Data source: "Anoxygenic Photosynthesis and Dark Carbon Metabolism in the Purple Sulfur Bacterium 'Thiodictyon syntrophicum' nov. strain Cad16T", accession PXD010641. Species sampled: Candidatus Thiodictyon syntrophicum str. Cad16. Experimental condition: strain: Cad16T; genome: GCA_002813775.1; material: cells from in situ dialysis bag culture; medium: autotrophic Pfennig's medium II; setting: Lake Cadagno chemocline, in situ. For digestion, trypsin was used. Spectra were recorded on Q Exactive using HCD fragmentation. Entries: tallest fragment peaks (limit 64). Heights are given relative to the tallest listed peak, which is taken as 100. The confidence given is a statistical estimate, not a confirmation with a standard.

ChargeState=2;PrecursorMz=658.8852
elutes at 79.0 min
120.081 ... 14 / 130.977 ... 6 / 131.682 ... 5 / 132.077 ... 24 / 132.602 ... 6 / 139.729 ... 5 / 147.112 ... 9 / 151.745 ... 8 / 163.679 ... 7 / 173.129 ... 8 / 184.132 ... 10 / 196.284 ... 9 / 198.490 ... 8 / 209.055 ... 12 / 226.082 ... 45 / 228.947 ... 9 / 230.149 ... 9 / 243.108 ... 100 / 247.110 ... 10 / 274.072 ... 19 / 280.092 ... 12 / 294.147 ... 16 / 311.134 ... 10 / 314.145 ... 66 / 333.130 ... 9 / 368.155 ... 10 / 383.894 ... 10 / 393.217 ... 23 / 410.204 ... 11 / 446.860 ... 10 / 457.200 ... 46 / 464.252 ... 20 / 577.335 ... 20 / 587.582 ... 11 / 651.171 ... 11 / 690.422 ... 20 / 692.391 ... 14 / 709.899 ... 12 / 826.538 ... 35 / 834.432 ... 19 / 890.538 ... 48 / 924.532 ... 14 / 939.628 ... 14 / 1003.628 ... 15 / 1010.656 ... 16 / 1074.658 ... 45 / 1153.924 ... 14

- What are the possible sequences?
  NQALSLLLAVM[Oxidation]K (high)

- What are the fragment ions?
    147.112 y1
  294.147 y2
  393.217 y3
  464.252 y4
  577.335 y5
  690.422 y6
  890.538 y8
  1003.628 y9
  1074.658 y10
  243.108 b2
  314.145 b3
  230.149 y2-CH4SO
  826.538 y8-CH4SO
  1010.656 y10-CH4SO
  226.082 b2-NH3
  410.204 b4-NH3
  247.110 int(VM[Oxidation])